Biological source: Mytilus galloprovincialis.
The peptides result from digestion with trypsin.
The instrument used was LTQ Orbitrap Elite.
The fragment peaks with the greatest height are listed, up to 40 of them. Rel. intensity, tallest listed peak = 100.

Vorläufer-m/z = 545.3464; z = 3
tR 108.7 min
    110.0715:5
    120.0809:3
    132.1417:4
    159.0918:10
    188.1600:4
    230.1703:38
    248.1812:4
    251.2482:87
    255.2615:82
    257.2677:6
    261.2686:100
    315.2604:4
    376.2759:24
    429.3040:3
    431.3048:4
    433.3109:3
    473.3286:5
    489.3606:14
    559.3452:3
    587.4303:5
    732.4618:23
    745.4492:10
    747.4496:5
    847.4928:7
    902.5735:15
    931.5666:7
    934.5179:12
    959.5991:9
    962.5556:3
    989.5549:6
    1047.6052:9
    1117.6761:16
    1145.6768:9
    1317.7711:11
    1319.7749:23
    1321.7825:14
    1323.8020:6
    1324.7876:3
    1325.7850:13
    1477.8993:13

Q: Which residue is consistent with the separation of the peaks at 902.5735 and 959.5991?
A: Gap: 57.0256 | Match: glycine (G) | Residue mass: 57.0215

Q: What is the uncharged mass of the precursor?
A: First m/z − 1.00728, then × 3: 1633.017 Da.

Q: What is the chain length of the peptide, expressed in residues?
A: It has 8 residues.

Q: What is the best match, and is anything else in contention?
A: (tmt)-K(tmt)ISDGWIK(tmt) (0.99)

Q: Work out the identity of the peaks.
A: y1+ 376.2759; y2+ 489.3606; y4+ 732.4618; y5+ 847.4928; y6+ 934.5179; y7+ 1047.6052; b1+ 587.4303; b4+ 902.5735; b5+ 959.5991; b6+ 1145.6768; a6+ 1117.6761; imm. W 159.0918; tag ion 230.1703

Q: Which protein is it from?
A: Uncharacterized protein (MGAL_10B092279B, A0A8B6EY31), residues 166 to 173.

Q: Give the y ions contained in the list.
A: y1, y2, y4, y5, y6 and y7.